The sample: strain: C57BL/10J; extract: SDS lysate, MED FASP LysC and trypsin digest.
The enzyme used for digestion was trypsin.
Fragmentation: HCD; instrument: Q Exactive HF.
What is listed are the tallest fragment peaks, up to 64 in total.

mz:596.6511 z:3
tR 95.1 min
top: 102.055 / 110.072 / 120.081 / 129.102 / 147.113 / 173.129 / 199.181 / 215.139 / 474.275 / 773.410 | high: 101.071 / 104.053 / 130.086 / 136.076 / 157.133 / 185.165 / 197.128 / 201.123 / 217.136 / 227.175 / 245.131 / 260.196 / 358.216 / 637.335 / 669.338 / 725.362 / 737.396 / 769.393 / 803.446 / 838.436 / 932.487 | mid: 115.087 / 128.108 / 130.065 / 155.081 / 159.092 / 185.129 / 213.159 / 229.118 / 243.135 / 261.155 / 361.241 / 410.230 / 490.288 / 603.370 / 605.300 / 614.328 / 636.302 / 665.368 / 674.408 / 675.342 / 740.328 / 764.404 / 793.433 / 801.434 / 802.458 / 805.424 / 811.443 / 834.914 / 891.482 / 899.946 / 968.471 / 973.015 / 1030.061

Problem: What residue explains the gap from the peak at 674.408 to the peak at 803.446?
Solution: Observed difference: 129.038. Matching residue: glutamate (E). Residue mass: 129.043.

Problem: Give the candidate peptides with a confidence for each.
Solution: {"EISERQLEEALETLK": "near certain"}

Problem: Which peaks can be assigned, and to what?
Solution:
m/z 147.113: y1
m/z 260.196: y2
m/z 361.241: y3
m/z 490.288: y4
m/z 603.370: y5
m/z 674.408: y6
m/z 803.446: y7
m/z 932.487: y8
m/z 665.368: y11^2
m/z 773.410: y13^2
m/z 243.135: b2
m/z 129.102: y1-H2O
m/z 130.086: y1-NH3
m/z 764.404: y13-H2O^2
m/z 725.362: b6-H2O
m/z 838.436: b7-H2O
m/z 968.471: b8-NH3
m/z 102.055: a1
m/z 215.139: a2
m/z 101.071: imm Q

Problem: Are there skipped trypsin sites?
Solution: Count: 1. Location: after R5.

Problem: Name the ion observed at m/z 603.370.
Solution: Peak m/z 603.370 -> y5: the last 5 residues (LETLK), charge 1+.

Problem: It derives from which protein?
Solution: Protein bicaudal D homolog 2 (Bicd2, Q921C5), residues 234 to 248.

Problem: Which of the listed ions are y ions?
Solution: y1, y2, y3, y4, y5, y6, y7, y8, y11 and y13.